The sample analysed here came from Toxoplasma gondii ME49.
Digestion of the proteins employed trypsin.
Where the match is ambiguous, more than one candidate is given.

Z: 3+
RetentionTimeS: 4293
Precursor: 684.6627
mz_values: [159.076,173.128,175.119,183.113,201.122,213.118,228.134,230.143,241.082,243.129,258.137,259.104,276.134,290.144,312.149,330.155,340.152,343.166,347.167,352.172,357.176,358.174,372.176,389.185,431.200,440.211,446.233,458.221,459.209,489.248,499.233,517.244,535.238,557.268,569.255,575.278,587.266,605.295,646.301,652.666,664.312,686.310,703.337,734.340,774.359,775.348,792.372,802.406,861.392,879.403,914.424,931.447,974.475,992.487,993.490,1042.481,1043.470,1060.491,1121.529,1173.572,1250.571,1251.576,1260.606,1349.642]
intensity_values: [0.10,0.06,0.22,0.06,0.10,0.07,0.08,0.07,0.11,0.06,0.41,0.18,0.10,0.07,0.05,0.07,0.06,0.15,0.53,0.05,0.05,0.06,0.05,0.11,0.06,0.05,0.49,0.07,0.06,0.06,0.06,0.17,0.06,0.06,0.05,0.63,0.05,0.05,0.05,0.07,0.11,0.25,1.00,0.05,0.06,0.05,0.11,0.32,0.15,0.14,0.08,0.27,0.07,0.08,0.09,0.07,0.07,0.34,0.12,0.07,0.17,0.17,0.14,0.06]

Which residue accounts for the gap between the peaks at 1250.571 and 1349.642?
The residue matching the gap of 99.071 is valine (V), residue mass 99.068.

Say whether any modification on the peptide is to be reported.
No, none.

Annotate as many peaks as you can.
y(1)+ (175.12) | y(2)+ (290.14) | y(3)+ (347.17) | y(4)+ (446.23) | y(5)+ (575.28) | y(6)+ (703.34) | y(6)++ (352.17) | y(7)+ (802.41) | y(8)+ (931.45) | y(9)+ (1060.49) | y(10)+ (1173.57) | y(11)+ (1260.61) | b(2)+ (159.08) | b(4)+ (389.19) | b(6)+ (517.24) | b(7)+ (664.31) | b(8)+ (792.37) | b(9)+ (879.40) | b(10)+ (992.49) | b(11)+ (1121.53) | b(12)+ (1250.57) | b(13)+ (1349.64) | y(5)-H2O+ (557.27) | y(6)-NH3+ (686.31) | y(6)-H2O++ (343.17) | y(8)-NH3+ (914.42) | y(9)-H2O+ (1042.48) | y(9)-NH3+ (1043.47) | b(6)-H2O+ (499.23) | b(7)-H2O+ (646.30) | b(8)-H2O+ (774.36) | b(8)-NH3+ (775.35) | b(9)-H2O+ (861.39) | b(10)-H2O+ (974.48) | a(6)+ (489.25) | SL-CO internal (173.13) | SL-H2O internal (183.11) | SL internal (201.12) | VQ internal (228.13) | FQ internal (276.13) | EVQ internal (357.18) | LEE internal (372.18) | QSLE internal (458.22) | SLEE internal (459.21) | b(10)+ iso1 (993.49) | b(12)+ iso1 (1251.58)

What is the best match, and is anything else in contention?
TGVMGAFQSLEEVQEVGDR
Confidence: 99%